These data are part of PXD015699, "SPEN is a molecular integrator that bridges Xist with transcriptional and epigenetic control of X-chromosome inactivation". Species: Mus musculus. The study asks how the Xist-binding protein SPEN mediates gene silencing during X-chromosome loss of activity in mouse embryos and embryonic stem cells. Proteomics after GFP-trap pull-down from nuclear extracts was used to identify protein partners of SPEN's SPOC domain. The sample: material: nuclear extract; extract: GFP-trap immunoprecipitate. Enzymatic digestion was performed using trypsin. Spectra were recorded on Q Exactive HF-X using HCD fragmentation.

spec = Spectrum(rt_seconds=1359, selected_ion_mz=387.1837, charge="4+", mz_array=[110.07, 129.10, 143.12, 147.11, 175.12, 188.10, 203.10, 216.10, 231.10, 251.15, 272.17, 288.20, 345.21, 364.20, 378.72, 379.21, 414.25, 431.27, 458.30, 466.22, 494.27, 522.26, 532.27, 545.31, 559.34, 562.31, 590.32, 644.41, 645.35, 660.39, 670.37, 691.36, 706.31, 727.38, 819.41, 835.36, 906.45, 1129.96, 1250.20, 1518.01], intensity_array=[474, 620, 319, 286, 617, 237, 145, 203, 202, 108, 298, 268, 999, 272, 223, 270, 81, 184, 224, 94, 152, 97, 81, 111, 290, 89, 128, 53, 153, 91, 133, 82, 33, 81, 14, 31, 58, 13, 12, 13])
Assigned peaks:
175.12: y1
431.27: y3
562.31: y4
691.36: y5
819.41: y6
906.45: y7
522.26: y8^2
414.25: y3-NH3
110.07: imm(H)
Proposed sequence: MEELHSQEMQKR
Match confidence: 0.99
Modifications: none
Formula: C62H104N20O22S2
Theoretical neutral mass: 1544.7075 Da
Mass error: -1.2 ppm
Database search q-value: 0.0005
Protein: Splicing factor, proline- and glutamine-rich (Sfpq, Q8VIJ6)
Protein positions: 541-552
Species: Mus musculus
Measured neutral mass: 1544.706 Da